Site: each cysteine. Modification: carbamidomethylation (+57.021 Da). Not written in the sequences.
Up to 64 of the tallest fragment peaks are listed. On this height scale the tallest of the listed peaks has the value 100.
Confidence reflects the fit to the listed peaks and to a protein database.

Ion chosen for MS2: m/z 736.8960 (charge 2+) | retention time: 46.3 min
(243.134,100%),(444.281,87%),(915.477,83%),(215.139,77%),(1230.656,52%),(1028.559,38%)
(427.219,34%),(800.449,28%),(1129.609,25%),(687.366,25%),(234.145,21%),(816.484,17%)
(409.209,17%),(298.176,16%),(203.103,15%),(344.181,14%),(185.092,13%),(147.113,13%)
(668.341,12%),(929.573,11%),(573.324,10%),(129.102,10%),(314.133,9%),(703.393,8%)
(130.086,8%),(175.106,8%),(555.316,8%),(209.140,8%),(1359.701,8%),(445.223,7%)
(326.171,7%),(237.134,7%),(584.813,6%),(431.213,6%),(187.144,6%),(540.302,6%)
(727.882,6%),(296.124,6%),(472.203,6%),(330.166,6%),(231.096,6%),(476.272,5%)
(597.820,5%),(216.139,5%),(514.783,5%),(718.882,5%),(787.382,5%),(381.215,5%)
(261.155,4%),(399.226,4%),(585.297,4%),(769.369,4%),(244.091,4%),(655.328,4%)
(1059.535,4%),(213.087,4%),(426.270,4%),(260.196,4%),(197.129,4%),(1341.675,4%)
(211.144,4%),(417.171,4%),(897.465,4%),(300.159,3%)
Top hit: IETTIDLNEPLSK
P(correct): 0.99
Modifications: none
Bonds covered: 11 of 12
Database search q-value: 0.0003
Species: Psylliodes chrysocephalus
Annotation: 147.113 y1; 234.145 y2; 444.281 y4; 573.324 y5; 687.366 y6; 800.449 y7; 915.477 y8; 1028.559 y9; 514.783 y9++; 1129.609 y10; 1230.656 y11; 1359.701 y12; 243.134 b2; 344.181 b3; 129.102 y1-H2O; 130.086 y1-NH3; 426.270 y4-H2O; 555.316 y5-H2O; 897.465 y8-H2O; 326.171 b3-H2O; 427.219 b4-H2O; 540.302 b5-H2O; 655.328 b6-H2O; 215.139 a2; 175.106 TT-CO internal; 185.092 TT-H2O internal; 203.103 TT internal; 211.144 PL internal; 213.087 ET-H2O internal; 231.096 ET internal; 244.091 NE internal; 298.176 PLS internal; 330.166 TID internal; 431.213 TTID internal; 472.203 DLNE internal

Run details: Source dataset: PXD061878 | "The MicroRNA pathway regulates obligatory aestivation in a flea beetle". Taxonomy: Psylliodes chrysocephalus. Experimental condition: material: whole body, adult females (pool of 4). The sample was digested using trypsin. Acquisition: HCD on Q Exactive.